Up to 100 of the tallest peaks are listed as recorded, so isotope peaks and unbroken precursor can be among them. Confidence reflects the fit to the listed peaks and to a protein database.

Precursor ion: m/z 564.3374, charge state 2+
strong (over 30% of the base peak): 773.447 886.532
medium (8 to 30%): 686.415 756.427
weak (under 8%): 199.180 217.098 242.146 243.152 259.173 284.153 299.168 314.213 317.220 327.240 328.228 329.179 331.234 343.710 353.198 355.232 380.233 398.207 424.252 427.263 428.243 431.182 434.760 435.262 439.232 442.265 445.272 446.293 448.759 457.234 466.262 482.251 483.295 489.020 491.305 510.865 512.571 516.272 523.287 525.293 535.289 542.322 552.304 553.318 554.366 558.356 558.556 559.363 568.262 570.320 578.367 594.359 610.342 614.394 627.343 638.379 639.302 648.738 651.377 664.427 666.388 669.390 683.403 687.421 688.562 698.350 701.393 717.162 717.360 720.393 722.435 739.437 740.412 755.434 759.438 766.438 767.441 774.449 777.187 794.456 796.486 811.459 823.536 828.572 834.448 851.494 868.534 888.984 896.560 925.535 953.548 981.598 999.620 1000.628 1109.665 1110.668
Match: GALLSQIQLGK (confidence 99%)
Calculated mass: 1126.6710 Da
Precursor mass error: -9.5 ppm
Protein match: Actin cytoskeleton-regulatory complex protein PAN1 (PDIGIT_LOCUS14831, A0A9W4XWY8)
Species: Periconia digitata
Neutral mass: 1126.660 Da
Fragment matches:
317.220  y3
445.272  y4
558.356  y5
686.415  y6
343.710  y6(2+)
773.447  y7
886.532  y8
999.620  y9
242.146  b3
355.232  b4
442.265  b5
570.320  b6
683.403  b7
811.459  b8
427.263  y4-H2O
428.243  y4-NH3
669.390  y6-NH3
755.434  y7-H2O
756.427  y7-NH3
434.760  y8-H2O(2+)
435.262  y8-NH3(2+)
981.598  y9-H2O
491.305  y9-H2O(2+)
424.252  b5-H2O
552.304  b6-H2O
666.388  b7-NH3
542.322  a6
299.168  internal QLG
329.179  internal LSQ
457.234  internal SQIQ
559.363  y5+i
687.421  y6+i
774.449  y7+i
1000.628  y9+i

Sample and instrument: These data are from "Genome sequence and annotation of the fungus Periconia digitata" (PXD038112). Sample: Periconia digitata. Recorded for this sample: strain: Y3 (CNCM I-4278); material: mycelium. The proteins had been digested by trypsin. Instrument used: timsTOF Pro.